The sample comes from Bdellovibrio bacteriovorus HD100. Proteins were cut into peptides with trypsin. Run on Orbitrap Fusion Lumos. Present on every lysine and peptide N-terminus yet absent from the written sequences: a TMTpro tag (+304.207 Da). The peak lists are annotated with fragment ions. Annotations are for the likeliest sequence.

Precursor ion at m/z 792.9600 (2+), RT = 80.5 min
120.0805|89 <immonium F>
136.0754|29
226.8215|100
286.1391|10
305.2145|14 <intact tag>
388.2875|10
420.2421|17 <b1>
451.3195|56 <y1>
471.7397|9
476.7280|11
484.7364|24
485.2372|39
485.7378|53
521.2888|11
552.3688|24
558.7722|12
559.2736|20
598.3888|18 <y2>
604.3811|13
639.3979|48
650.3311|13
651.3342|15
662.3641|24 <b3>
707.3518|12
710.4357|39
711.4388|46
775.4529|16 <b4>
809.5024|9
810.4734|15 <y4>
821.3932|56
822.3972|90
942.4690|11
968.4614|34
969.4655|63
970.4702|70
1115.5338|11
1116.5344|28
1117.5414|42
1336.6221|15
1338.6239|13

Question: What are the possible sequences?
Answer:
1) DLELPDFK, 0.95
Likely interfering peptide: SEEGNFFYGVEVASTK, charge 3, m/z 791.41; its peaks: b2 (521.29); y2 (552.37); y3 (639.40); b3 (650.33); b4 (707.35); y4 (710.44); y5 (809.50); b5 (821.39); b6 (968.46); b7 (1115.53)